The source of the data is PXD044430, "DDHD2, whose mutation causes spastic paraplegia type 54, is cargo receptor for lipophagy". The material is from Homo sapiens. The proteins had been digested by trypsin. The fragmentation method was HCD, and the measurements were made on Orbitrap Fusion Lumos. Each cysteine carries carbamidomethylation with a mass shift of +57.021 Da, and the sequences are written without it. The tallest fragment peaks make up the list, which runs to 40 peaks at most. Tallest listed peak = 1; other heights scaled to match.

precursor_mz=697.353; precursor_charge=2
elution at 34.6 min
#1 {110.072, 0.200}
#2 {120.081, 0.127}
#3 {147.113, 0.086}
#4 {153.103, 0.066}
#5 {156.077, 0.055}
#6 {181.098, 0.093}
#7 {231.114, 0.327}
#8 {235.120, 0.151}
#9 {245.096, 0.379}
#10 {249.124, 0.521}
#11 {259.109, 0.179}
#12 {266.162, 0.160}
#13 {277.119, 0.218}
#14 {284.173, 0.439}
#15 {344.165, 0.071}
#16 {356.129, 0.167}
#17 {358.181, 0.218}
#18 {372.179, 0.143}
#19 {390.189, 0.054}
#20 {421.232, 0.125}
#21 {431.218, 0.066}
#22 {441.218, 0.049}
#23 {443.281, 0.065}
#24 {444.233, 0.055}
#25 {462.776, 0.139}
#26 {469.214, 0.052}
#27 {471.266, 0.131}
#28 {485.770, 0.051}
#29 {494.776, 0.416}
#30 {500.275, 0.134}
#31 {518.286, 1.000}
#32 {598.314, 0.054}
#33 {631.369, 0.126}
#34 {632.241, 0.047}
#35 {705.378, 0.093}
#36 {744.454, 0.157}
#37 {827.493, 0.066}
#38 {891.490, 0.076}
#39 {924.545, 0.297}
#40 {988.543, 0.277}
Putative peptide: EFEPM(+15.99)LIPHHK (0.99)
Formula: C64H96N16O17S
Theoretical neutral mass: 1392.6860 Da
Explained intensity: 83%
Cleavages seen: 9 of 10
Source protein: Triacylglycerol hydrolase DDHD2 (DDHD2, O94830)
Protein's organism: Homo sapiens
Measured neutral mass: 1392.691 Da
Order not fixed by the main ion series: E1-F2
Ions assigned: H immonium = 110.07 | F immonium = 120.08 | y1+ = 147.11 | int. PH = 235.12 | int. PM(+15.99) = 245.10 | a2+ = 249.12 | b2-H2O+ = 259.11 | y2-H2O+ = 266.16 | b2+ = 277.12 | y2+ = 284.17 | int. PM(+15.99)L = 358.18 | int. PHH = 372.18 | y3+ = 421.23 | y8-CH4SO++ = 462.78 | int. PM(+15.99)LI = 471.27 | y8++ = 494.78 | y4-H2O+ = 500.28 | y4+ = 518.29 | y5+ = 631.37 | b5-H2O+ = 632.24 | int. PM(+15.99)LIPH = 705.38 | y6+ = 744.45 | y7-CH4SO+ = 827.49 | y7+ = 891.49 | y8-CH4SO+ = 924.55 | y8+ = 988.54